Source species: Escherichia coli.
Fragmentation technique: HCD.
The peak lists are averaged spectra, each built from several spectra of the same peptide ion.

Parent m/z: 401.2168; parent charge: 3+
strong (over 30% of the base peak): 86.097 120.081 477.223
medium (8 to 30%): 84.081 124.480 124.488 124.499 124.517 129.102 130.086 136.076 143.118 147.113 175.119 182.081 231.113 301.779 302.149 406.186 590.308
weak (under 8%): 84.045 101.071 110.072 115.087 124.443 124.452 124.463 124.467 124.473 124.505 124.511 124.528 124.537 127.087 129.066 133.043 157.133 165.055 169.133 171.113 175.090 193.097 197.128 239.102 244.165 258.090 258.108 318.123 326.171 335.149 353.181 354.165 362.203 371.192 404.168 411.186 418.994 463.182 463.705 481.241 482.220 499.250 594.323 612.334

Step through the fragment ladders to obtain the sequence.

Precursor (3+) at m/z 401.2168: neutral mass 1200.629 Da.

y series from the C-terminal end, starting value H2O + H+ (19.018):
y1 175.119: +156.101 = R
y? 335.149: +160.030 = maybe C + G; order not shown
y? 406.186: +71.037 = A
y? 477.223: +71.037 = A
y? 590.308: +113.085 = L/I
From the end of the y ladder to the whole peptide (MH+): 611.33 = unidentified residues

The b series goes from the N-terminus, and its starting value is a proton (1.007):
b2 258.108: +257.101 = maybe A + W, or E + Q; order not shown
b3 371.192: +113.084 = L/I
b? 499.250: +128.058 = maybe Q, or A + G; order not shown
b? 612.334: +113.084 = L/I

The steps fix (257.101 Da)L(128.058 Da)LLAA(160.030 Da)R, where a mass stands for residues that they leave open. L stands for leucine or isoleucine, which have the same mass.

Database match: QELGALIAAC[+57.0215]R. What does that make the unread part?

QE weighs 257.101, for the gap of 257.101.
GA weighs 128.059, for the gap of 128.058.
C[+57.0215] weighs 160.031, for the gap of 160.030.
The whole peptide comes to 1200.628 Da, against 1200.629 measured.

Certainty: 99%
Ion assignments: E-H2O immonium at 84.05 | L/I immonium at 86.10 | a(1) at 101.07 | int GA at 129.07 | C(cam) immonium at 133.04 | int LG-CO at 143.12 | int LG at 171.11 | y(1) at 175.12 | b(2) at 258.11 | y(2)-NH3 at 318.12 | y(2) at 335.15 | b(3)-H2O at 353.18 | b(3)-NH3 at 354.17 | b(3) at 371.19 | y(3) at 406.19 | b(4)-NH3 at 411.19 | y(4) at 477.22 | b(5)-H2O at 481.24 | b(5)-NH3 at 482.22 | b(5) at 499.25 | y(5) at 590.31 | b(6)-H2O at 594.32 | b(6) at 612.33